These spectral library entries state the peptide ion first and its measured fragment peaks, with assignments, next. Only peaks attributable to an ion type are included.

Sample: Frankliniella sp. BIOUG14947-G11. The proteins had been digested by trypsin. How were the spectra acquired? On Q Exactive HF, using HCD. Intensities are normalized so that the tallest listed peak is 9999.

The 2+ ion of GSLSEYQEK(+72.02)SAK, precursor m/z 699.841
130.086; 457 (y(1)-NH3)
136.076; 826 (imm Y)
145.061; 746 (b(2))
147.113; 914 (y(1))
189.086; 478 (int SE-CO)
200.139; 460 (y(2)-H2O)
201.123; 1311 (y(2)-NH3)
217.082; 912 (int SE)
218.150; 1111 (y(2))
240.134; 3513 (b(3)-H2O)
258.144; 837 (b(3))
288.154; 432 (y(3)-NH3)
305.182; 2993 (y(3))
327.166; 1073 (b(4)-H2O)
345.175; 1139 (b(4))
456.207; 819 (b(5)-H2O)
463.234; 657 (y(7)++)
505.297; 2240 (y(4))
634.340; 3000 (y(5))
690.835; 608 (prec-H2O++)
744.386; 709 (y(6)-H2O)
745.369; 1047 (y(6)-NH3)
762.399; 3818 (y(6))
925.460; 9999 (y(7))
1036.484; 933 (y(8)-H2O)
1054.502; 4799 (y(8))
1123.521; 1090 (y(9)-H2O)
1141.536; 9677 (y(9))
1254.612; 749 (y(10))
Estimated confidence: probable, 90%